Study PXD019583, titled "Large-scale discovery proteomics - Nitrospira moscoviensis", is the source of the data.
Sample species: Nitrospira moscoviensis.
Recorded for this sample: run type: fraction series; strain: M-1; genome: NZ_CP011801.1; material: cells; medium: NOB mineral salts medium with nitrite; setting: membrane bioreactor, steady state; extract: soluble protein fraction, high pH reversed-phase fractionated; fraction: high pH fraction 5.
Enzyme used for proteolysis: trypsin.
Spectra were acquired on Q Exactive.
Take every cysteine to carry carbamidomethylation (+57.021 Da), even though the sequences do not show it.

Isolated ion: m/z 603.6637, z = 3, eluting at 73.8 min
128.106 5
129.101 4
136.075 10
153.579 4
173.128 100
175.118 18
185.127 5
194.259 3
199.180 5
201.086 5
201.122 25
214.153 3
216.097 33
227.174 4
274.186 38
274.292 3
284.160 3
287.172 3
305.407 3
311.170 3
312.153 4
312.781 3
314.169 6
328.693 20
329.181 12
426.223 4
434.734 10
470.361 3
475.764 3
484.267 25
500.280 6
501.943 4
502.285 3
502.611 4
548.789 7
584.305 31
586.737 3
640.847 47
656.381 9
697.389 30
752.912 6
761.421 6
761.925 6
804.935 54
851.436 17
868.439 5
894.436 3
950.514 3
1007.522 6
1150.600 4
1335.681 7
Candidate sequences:
#1 SISQLLAEVPDRPEVR: firm
Formula: C78H133N23O26 | Calculated mass: 1807.9792 Da | Precursor error: -5.5 ppm | Matched intensity: 86% | Protein: 2-amino-4-hydroxy-6-hydroxymethyldihydropteridine pyrophosphokinase (folK, A0A0K2G7E5) | Residues: 147-162 | Protein's organism: Nitrospira moscoviensis | Precursor neutral mass: 1807.969 Da | Residues the ladder does not order: S1-I2, P10-D11, P13-E14
Labelled peaks:
175.118: y1
274.186: y2
500.280: y4
656.381: y5
328.693: y5²⁺
434.734: y7²⁺
484.267: y8²⁺
548.789: y9²⁺
584.305: y10²⁺
640.847: y11²⁺
697.389: y12²⁺
761.421: y13²⁺
804.935: y14²⁺
201.122: b2
851.436: y7-NH3
426.223: y7-NH3²⁺
752.912: y13-NH3²⁺
173.128: a2
185.127: int LA
199.180: int LL-CO
201.086: int AE
216.097: int SQ
227.174: int LL
311.170: int ISQ-H2O
312.153: int VPD
314.169: int LAE
329.181: int ISQ
761.925: y13²⁺ iso1